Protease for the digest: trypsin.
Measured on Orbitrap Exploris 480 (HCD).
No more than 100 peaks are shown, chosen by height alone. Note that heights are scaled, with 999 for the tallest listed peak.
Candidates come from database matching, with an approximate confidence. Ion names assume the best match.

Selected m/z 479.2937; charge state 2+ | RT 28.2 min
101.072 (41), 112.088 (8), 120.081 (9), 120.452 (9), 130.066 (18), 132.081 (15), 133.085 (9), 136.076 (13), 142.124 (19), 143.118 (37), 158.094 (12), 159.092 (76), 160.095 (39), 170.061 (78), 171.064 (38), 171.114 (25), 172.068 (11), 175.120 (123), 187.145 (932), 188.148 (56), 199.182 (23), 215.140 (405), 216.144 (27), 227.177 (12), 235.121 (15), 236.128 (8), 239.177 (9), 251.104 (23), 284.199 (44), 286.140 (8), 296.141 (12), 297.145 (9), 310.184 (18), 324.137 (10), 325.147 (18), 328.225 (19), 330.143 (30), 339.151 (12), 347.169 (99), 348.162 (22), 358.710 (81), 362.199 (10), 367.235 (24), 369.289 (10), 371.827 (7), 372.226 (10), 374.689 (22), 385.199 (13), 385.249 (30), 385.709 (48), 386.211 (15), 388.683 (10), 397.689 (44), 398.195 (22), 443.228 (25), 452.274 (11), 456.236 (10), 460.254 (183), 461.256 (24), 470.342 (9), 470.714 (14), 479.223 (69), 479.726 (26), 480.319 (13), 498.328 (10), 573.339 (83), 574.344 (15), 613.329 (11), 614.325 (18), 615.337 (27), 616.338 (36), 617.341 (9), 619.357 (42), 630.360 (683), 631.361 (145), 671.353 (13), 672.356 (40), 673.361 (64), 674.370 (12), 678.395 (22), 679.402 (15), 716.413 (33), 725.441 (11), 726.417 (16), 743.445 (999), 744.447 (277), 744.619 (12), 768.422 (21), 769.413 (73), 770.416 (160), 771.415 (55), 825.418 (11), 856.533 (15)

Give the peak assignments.
175.120: y1 | 347.169: y3 | 460.254: y4 | 573.339: y5 | 630.360: y6 | 743.445: y7 | 372.226: y7²⁺ | 856.533: y8 | 215.140: b2 | 328.225: b3 | 385.249: b4 | 498.328: b5 | 158.094: y1-NH3 | 330.143: y3-NH3 | 443.228: y4-NH3 | 613.329: y6-NH3 | 725.441: y7-H2O | 726.417: y7-NH3 | 367.235: b4-H2O | 187.145: a2 | 143.118: IG-CO internal | 171.114: IG internal | 199.182: II-CO internal | 227.177: II internal | 284.199: IIG internal | 286.140: IGD internal | 112.088: imm. R-NH3 | 188.148: a2 M+1 | 216.144: b2 M+1 | 461.256: y4 M+1 | 574.344: y5 M+1 | 631.361: y6 M+1 | 744.447: y7 M+1

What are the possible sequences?
TIIGIIGDR
Probability correct: 0.99